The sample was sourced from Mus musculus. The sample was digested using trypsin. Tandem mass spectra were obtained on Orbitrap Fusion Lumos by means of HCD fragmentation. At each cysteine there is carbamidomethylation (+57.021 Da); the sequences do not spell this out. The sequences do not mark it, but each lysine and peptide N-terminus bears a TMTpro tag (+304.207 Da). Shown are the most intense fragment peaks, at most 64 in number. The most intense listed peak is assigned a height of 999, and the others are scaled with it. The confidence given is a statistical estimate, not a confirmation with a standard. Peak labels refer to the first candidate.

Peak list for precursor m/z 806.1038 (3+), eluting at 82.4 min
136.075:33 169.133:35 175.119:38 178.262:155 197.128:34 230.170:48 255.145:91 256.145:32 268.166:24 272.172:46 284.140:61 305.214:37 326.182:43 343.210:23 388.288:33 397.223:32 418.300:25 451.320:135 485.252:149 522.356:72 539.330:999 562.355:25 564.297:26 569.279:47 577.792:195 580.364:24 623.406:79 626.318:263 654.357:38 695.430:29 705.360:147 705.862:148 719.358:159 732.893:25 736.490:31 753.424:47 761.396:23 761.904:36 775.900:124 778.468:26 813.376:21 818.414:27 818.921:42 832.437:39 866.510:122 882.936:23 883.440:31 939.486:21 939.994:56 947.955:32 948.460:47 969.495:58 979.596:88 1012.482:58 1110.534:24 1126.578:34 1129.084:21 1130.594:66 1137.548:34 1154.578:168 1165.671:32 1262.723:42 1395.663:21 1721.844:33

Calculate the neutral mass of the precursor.
Neutral mass = 3 × (m/z − 1.00728) = 2415.290 Da.

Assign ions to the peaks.
136.075  imm Y
169.133  int PV-CO
175.119  y(1)
197.128  int PV
255.145  y(2)-NH3
256.145  int PW-CO
268.166  int PVA
272.172  y(2)
284.140  int PW
305.214  whole tag
326.182  y(3)-NH3
343.210  y(3)
397.223  int PWL
485.252  b(5)++
539.330  y(5)
569.279  b(7)-NH3++
577.792  b(7)++
626.318  b(8)++
654.357  y(6)
719.358  b(9)++
753.424  y(7)
775.900  b(10)++
832.437  b(11)++
866.510  y(8)
939.486  b(13)++
969.495  b(5)
979.596  y(9)
1126.578  a(7)
1137.548  b(7)-NH3
1154.578  b(7)
1165.671  y(10)
1262.723  y(11)

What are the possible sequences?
{"TRYEDANPWLLVDPVAPR": "99%"}

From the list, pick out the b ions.
b5, b7, b8, b9, b10, b11 and b13.

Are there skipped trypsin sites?
1, on the C-terminal side of R2.

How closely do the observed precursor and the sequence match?
From the calculated m/z, 806.1030, an error of +1.0 ppm follows.

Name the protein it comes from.
Multiple inositol polyphosphate phosphatase 1 (Minpp1, Q9Z2L6), residues 51 to 68.